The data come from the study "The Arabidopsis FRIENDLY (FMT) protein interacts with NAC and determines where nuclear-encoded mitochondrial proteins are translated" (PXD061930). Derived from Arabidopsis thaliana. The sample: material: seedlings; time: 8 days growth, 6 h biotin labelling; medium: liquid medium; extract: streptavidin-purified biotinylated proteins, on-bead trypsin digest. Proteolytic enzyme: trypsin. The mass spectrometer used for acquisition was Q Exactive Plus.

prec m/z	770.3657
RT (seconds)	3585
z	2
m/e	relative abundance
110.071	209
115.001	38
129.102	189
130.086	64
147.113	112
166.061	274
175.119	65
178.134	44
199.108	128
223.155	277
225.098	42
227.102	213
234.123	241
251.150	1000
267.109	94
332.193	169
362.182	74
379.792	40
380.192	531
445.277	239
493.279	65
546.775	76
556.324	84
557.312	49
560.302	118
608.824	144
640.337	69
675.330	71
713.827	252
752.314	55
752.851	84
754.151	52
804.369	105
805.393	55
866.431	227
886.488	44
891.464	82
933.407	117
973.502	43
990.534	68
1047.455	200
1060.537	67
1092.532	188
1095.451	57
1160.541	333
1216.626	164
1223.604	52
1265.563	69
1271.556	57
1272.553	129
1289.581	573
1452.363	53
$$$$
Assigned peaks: H immonium = 110.071 | y1-H2O = 129.102 | y1-NH3 = 130.086 | y1 = 147.113 | a2 = 223.155 | b2 = 251.150 | internal HE = 267.109 | y3 = 332.193 | b3-H2O = 362.182 | b3 = 380.192 | y4 = 445.277 | b4 = 493.279 | y5 = 560.302 | y6 = 675.330 | y12 2+ = 713.827 | y7 = 804.369 | y8 = 933.407 | y9 = 1047.455 | b9 = 1095.451 | y10 = 1160.541 | b11 = 1265.563 | y11-NH3 = 1272.553 | y11 = 1289.581
Candidate peptides:
1) LHELNEEDDLGQK (confidence 0.99)
Chemical formula: C64H102N18O26 | Calculated mass: 1538.7213 Da | Precursor mass error: -2.9 ppm | Intensity explained: 64% | Backbone bonds with an ion: 12 of 12 | Measured neutral mass: 1538.717 Da